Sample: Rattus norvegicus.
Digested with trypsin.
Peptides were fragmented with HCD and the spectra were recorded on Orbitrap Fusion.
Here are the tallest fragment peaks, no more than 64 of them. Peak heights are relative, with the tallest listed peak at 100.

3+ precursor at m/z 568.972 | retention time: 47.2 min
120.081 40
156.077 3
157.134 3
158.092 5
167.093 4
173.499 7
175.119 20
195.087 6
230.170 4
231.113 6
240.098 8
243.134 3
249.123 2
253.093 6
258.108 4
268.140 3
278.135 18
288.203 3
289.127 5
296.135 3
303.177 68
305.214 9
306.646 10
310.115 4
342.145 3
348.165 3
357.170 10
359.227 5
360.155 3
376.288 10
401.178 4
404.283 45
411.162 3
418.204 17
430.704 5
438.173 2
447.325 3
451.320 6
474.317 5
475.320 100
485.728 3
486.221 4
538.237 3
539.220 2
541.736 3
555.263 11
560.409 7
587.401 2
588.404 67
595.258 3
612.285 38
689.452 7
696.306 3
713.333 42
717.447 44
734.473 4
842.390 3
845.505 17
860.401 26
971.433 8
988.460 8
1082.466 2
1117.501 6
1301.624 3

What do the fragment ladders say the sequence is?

The precursor sits at m/z 568.972 with charge 3+, so the neutral mass is 1703.894 Da.

y ladder, starting at 19.018 for water plus a proton, read from the C-terminus:
y1 175.119: +156.101 = R
y(n) 303.177: +128.058 = tentatively Q, or A + G, order unknown
y(n) 418.204: +115.027 = D
y(n) 555.263: +137.059 = H
y(n) 612.285: +57.022 = G
y(n) 713.333: +101.048 = T
y(n) 860.401: +147.068 = F
y(n) 988.460: +128.059 = Q
y(n) 1117.501: +129.041 = E
y(n) 1301.624: +184.123 = tentatively A + L/I, order unknown
Gap from the last y ion to MH+: 403.28 = V with the terminal +304.21

b ions, from the N-terminus, starting at a proton (1.007):
b1 404.283: +403.276 = V with the terminal +304.21
b2 475.320: +71.037 = A
b3 588.404: +113.084 = L/I
b4 717.447: +129.043 = E
b5 845.505: +128.058 = Q

That gives [+304.2071]-VALEQFTGHD{128.058}R; these steps do not settle the rest. Mass does not tell L from I, so L stands for either.

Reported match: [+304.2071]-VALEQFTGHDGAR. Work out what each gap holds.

128.058 = GA (calculated 128.059)
Its calculated mass is 1703.892 Da, and the precursor gives 1703.894.

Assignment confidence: very strong
Peaks accounted for:
120.08	immonium F
158.09	y1-NH3
167.09	int(GH-CO)
175.12	y1
195.09	int(GH)
231.11	int(FT-H2O)
240.10	int(EQ-H2O)
243.13	int(LE)
249.12	int(FT)
253.09	int(HD)
258.11	int(EQ)
278.14	y5^2+
296.14	int(TGH)
303.18	y3
305.21	tag ion
306.65	y6^2+
310.12	int(GHD)
348.17	y7-H2O^2+
357.17	y7^2+
376.29	a1
401.18	y4-NH3
404.28	b1
411.16	int(TGHD)
418.20	y4
430.70	y8^2+
447.33	a2
475.32	b2
485.73	y9-H2O^2+
486.22	y9-NH3^2+
538.24	y5-NH3
555.26	y5
560.41	a3
588.40	b3
595.26	y6-NH3
612.29	y6
689.45	a4
696.31	y7-NH3
713.33	y7
717.45	b4
842.39	y8-H2O
845.51	b5
860.40	y8
971.43	y9-NH3
988.46	y9
1117.50	y10
1301.62	y12